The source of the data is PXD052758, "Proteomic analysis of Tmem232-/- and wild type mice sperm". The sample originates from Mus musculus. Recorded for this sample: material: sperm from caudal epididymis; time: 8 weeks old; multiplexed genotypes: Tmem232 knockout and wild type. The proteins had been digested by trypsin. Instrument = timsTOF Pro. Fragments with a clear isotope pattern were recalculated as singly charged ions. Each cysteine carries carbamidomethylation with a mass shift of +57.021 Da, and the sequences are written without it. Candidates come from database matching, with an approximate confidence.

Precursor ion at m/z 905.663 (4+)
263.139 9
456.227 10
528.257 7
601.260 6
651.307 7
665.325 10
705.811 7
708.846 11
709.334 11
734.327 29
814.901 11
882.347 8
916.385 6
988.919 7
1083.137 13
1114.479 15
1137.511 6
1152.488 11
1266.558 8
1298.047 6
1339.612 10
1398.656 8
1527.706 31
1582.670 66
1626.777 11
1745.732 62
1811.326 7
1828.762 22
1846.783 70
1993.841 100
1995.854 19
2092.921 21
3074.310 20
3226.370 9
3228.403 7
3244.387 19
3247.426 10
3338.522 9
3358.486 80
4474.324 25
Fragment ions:
456.227,y4
882.347,y7
705.811,y12 2+
734.327,y13 2+
1582.670,y14
1745.732,y15
1846.783,y16
1993.841,y17
2092.921,y18
3074.310,y27
3244.387,y29
263.139,b2
1527.706,b14
1626.777,b15
1828.762,y16-H2O
988.919,y17-NH3 2+
3226.370,y29-H2O
First choice: YVIGLEDHVGSNDQVFTYN[+0.9840]GANLETCEHSHGR
Certainty: fairly confident, 90%
Next best: none close
Monoisotopic mass: 3618.6070 Da | Bond coverage: 12 of 31 | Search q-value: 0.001 | Neutral mass: 3618.623 Da | Residues whose order the peaks leave open: Y1-V2, G4-L5, E6-Q14, A21-T25, C26-H28, S29-R32